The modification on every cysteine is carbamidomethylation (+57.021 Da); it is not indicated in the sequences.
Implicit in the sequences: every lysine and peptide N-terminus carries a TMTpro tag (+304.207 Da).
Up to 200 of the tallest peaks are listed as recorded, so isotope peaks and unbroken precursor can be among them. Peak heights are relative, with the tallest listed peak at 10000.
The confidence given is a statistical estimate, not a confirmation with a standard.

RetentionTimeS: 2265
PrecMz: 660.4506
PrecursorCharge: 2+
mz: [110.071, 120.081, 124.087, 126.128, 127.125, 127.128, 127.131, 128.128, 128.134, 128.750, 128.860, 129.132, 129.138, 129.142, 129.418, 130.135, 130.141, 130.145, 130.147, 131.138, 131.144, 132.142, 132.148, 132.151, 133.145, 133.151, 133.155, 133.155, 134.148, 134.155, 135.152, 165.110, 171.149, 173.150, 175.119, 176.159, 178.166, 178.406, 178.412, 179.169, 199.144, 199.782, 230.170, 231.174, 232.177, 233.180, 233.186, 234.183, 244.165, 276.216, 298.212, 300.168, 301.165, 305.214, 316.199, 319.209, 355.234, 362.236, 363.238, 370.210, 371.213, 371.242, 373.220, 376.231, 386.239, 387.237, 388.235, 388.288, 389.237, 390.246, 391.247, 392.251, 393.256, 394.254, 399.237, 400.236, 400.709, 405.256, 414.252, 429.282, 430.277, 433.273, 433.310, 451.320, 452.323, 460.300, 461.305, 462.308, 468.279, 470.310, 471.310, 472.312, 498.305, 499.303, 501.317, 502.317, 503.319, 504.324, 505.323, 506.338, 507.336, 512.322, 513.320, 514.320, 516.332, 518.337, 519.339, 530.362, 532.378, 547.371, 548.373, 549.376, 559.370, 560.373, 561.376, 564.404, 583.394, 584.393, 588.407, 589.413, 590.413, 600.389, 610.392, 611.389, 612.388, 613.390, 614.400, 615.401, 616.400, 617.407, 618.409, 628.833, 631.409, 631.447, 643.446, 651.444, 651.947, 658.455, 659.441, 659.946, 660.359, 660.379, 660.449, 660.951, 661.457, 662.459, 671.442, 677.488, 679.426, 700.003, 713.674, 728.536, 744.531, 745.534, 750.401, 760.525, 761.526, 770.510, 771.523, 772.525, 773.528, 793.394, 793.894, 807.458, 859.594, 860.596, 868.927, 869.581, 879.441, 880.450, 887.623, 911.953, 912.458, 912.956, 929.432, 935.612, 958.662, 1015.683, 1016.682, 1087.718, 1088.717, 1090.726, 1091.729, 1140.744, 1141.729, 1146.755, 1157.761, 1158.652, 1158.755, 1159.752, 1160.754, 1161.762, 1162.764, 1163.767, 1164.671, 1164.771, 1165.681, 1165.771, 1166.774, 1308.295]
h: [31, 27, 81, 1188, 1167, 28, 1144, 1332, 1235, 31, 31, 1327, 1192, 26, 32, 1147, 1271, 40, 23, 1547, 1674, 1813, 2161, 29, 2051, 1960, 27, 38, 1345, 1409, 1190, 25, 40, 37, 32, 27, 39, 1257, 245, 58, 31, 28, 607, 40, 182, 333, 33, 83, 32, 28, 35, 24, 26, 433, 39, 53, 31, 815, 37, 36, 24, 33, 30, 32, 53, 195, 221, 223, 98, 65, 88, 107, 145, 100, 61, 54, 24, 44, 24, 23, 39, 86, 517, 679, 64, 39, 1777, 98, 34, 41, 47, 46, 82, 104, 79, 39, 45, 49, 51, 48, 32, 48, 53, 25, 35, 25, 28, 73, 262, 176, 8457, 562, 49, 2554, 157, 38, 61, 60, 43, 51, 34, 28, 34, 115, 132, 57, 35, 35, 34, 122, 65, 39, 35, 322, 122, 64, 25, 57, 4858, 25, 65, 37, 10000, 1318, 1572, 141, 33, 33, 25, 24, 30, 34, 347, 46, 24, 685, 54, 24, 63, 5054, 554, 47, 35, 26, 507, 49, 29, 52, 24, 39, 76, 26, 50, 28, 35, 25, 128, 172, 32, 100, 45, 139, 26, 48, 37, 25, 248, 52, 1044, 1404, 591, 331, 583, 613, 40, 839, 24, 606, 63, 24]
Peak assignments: y(1) +K = 451.320 | y(2) +P = 548.373 | y(4) +VI = 760.525 | y(5) +V = 859.594 | y(6) +V = 958.662 | b(1) +G = 362.236 | b(2) +V = 461.305 | b(3) +V = 560.373 | b(5) +VI = 772.525 | b(6) +P = 869.581 | y(2)-H2O = 530.362 | y(3)-H2O = 643.446 | a(2) = 433.310 | a(3) = 532.378 | a(5) = 744.531 | prec-H2O^2 = 651.444 | prec^2 = 660.449 | internal-VV-CO = 171.149 | internal-VV = 199.144 | internal-VVV = 298.212 | whole tag = 305.214 | tag reporter = 126.128 | tag reporter = 127.125 | tag reporter = 127.128 | tag reporter = 127.131 | tag reporter = 128.128 | tag reporter = 128.134 | tag reporter = 129.132 | tag reporter = 129.138 | tag reporter = 129.142 | tag reporter = 130.135 | tag reporter = 130.141 | tag reporter = 130.145 | tag reporter = 130.147 | tag reporter = 131.138 | tag reporter = 131.144 | tag reporter = 132.142 | tag reporter = 132.148 | tag reporter = 132.151 | tag reporter = 133.145 | tag reporter = 133.151 | tag reporter = 133.155 | tag reporter = 133.155 | tag reporter = 134.148 | tag reporter = 134.155 | tag reporter = 135.152 | b(1) iso1 = 363.238 | y(1) iso1 = 452.323 | b(2) iso1 = 462.308 | y(2) iso1 = 549.376 | b(3) iso1 = 561.376 | prec-H2O^2 iso1 = 651.947 | prec^2 iso1 = 660.951 | prec^2 iso2 = 661.457 | a(5) iso1 = 745.534 | y(4) iso1 = 761.526 | b(5) iso1 = 773.528 | y(5) iso1 = 860.596
Candidates, best first:
1. GVVVIPK	near certain, 98%
Elemental formula: C50[13C]14H112N10[15N]4O14
Matched intensity: 75%
Bonds covered: 5 of 6
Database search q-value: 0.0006
Species: Homo sapiens
Order not fixed by the main ion series: V4-I5

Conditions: Origin (species): Homo sapiens. The proteins had been digested by trypsin. Setup: Orbitrap Fusion Lumos, HCD.